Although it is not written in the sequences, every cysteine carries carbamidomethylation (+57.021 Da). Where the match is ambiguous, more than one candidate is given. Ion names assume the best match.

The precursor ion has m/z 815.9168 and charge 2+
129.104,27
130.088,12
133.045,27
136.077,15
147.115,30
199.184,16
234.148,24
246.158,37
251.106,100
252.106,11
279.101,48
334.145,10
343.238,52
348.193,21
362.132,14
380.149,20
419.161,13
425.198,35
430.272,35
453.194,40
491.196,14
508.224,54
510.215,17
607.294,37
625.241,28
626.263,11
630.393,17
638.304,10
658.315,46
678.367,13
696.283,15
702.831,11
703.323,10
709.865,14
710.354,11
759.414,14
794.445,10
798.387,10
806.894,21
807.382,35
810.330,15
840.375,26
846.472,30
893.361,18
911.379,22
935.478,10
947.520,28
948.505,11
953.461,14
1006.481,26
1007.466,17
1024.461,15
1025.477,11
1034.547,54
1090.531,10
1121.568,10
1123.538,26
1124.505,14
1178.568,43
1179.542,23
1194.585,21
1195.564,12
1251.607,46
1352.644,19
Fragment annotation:
m/z 246.16: y2
m/z 807.38: p-NH3²⁺
m/z 133.05: imm. C(cam)
m/z 840.38: y7
m/z 806.89: p-H2O²⁺
m/z 199.18: a2
m/z 136.08: imm. Y
m/z 953.46: y8
m/z 678.37: b7
m/z 702.83: y13²⁺
m/z 638.30: y12²⁺
m/z 1090.53: y9
Putative peptide: LIEGGAHIYVCGDAR
Match confidence: almost certain, 99%
Modified residues: only the fixed ones
Protein: NADPH--cytochrome P450 reductase (POR, P16435)
Location: 619-633
Organism: Homo sapiens
Likely interfering peptide: DYTGCSTSESLSPVK, 2+, precursor 815.88. Ions: y1 147.12, b2 279.10, y3 343.24, b3 380.15, y4 430.27, y6 630.39, y9 947.52, y10 1034.55, y11 1194.59, y12 1251.61, y13 1352.64

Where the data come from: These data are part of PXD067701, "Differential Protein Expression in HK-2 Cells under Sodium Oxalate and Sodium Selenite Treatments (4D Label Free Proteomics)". The sample was sourced from Homo sapiens. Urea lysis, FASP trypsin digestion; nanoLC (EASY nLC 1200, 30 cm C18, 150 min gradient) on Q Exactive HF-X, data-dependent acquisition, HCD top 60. The sample: strain: HK-2; material: cells; treatment: sodium oxalate. The protein sample was treated with trypsin for digestion. Fragmentation mode: HCD.